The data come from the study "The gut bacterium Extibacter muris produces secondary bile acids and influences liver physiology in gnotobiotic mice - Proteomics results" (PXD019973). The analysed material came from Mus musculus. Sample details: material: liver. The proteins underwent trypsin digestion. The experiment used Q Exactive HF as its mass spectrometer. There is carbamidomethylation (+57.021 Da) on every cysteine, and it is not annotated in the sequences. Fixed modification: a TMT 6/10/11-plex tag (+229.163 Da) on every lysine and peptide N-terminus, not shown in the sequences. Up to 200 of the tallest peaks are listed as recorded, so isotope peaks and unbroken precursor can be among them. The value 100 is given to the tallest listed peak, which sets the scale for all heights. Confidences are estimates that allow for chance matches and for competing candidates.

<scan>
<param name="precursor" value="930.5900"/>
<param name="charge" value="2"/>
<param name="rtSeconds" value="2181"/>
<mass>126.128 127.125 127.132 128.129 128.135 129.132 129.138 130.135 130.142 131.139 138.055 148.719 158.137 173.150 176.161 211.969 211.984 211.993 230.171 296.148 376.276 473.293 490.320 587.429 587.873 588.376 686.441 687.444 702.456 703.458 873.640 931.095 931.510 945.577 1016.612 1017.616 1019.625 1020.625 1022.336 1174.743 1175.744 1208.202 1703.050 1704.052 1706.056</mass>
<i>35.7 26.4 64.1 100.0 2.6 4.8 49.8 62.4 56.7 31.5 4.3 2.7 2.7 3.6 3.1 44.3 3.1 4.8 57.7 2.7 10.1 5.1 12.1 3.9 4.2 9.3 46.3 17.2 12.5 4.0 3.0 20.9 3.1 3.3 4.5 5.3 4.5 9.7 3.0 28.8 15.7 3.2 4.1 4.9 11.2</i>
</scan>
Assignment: KDKDPVNK (0.95)
Modifications: only the fixed ones
Calculated monoisotopic mass: 1859.1652 Da
Protein match: Small ribosomal subunit protein eS25 (Rps25, P62852)
Taxon: Mus musculus
Order taken from the database: K3-D4, P5-V6
Fragment ions: y1 = 376.276 | y2 = 490.320 | y4 = 686.441 | b1 = 587.429 | b2 = 702.456 | b4 = 1174.743 | b4^2+ = 587.873 | y2-NH3 = 473.293 | whole tag = 230.171 | tag reporter = 126.128 | tag reporter = 127.125 | tag reporter = 127.132 | tag reporter = 128.129 | tag reporter = 128.135 | tag reporter = 129.132 | tag reporter = 129.138 | tag reporter = 130.135 | tag reporter = 130.142 | tag reporter = 131.139 | y4 isotope = 687.444 | b2 isotope = 703.458 | b4 isotope = 1175.744